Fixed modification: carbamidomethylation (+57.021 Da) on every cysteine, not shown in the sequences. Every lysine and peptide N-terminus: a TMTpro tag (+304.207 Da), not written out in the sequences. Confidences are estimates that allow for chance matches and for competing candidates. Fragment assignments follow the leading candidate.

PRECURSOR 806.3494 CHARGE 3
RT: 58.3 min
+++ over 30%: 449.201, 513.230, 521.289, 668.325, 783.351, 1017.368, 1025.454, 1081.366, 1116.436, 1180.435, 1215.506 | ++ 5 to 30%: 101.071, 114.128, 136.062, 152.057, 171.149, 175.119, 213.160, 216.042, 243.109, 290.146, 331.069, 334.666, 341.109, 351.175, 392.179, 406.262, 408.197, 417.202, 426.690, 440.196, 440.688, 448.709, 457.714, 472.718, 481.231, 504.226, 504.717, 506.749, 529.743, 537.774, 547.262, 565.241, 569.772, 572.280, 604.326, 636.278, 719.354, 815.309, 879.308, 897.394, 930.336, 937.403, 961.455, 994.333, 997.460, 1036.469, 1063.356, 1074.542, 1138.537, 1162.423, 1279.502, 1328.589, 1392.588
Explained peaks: 175.119 is y1, 290.146 is y2, 565.241 is y4, 636.278 is y5, 879.308 is y6, 994.333 is y7, 1081.366 is y8, 1180.435 is y9, 1279.502 is y10, 1392.588 is y11, 406.262 is b1, 521.289 is b2, 668.325 is b3, 783.351 is b4, 897.394 is b5, 1025.454 is b6, 1138.537 is b7, 572.280 is y5-CH4SO, 815.309 is y6-CH4SO, 930.336 is y7-CH4SO, 1017.368 is y8-CH4SO, 1063.356 is y8-H2O, 1116.436 is y9-CH4SO, 1162.423 is y9-H2O, 1215.506 is y10-CH4SO, 1328.589 is y11-CH4SO, 604.326 is b3-CH4SO, 719.354 is b4-CH4SO, 961.455 is b6-CH4SO, 1074.542 is b7-CH4SO, 997.460 is a6, 101.071 is immonium Q, 216.042 is immonium Y(ph)
Suggested sequence: TDM[+15.9949]DNQIVVSDY[+79.9663]AQM[+15.9949]DR (99%)
Modified residues: oxidation on M3, phosphorylation on Y12 and oxidation on M15
Molecular formula: C89[13C]7H155N24[15N]2O40PS2
Calculated mass: 2416.0248 Da
Error: +0.6 ppm
Bonds covered: 15 of 16
Protein: T-complex protein 1 subunit delta (CCT4, P50991)
Organism: Homo sapiens
Precursor neutral mass: 2416.026 Da
Stretches of unproven order: Q14-M15

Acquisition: Sample from Homo sapiens. Recorded for this sample: material: cultured cancer cells; medium: RPMI-1640 with 10% FBS; extract: phosphotyrosine peptide immunoprecipitation then Fe-NTA enrichment. Proteins were subjected to digestion with trypsin. The spectra come from Orbitrap Exploris 480, and fragmentation was by HCD.